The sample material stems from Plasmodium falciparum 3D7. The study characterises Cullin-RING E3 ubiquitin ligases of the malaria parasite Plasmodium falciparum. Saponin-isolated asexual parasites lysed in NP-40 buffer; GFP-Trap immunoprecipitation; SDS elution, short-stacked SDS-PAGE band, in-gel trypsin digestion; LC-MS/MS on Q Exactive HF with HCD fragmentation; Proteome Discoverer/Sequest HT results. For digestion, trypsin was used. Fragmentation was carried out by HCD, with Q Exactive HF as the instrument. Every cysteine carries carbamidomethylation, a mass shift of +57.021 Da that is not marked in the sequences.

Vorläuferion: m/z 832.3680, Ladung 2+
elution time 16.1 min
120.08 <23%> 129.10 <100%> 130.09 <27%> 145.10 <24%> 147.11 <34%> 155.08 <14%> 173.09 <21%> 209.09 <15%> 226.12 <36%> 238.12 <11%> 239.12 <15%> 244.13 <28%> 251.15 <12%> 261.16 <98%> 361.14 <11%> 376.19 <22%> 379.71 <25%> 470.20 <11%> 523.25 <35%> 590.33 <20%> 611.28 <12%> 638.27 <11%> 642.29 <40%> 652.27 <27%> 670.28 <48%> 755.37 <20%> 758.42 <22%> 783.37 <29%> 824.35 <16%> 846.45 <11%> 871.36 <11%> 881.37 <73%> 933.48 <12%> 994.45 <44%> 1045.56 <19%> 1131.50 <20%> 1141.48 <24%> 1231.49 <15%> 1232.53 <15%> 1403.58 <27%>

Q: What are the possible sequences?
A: ATSGDTHLGGEDFDNK
ID confidence: 0.99

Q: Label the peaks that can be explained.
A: 120.08: immonium F, 129.10: y1-H2O, 130.09: y1-NH3, 145.10: a2, 147.11: y1, 155.08: b2-H2O, 173.09: b2, 239.12: TH internal, 244.13: y2-NH3, 251.15: HL internal, 261.16: y2, 361.14: TSGD internal, 376.19: y3, 523.25: y4, 638.27: y5, 642.29: a7, 652.27: b7-H2O, 670.28: b7, 755.37: a8, 783.37: b8, 824.35: y7, 881.37: y8, 994.45: y9, 1131.50: y10, 1141.48: b12, 1403.58: b14

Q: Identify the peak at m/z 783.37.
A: The signal at m/z 783.37 is annotated b8: the first 8 residues (ATSGDTHL), charge 1+.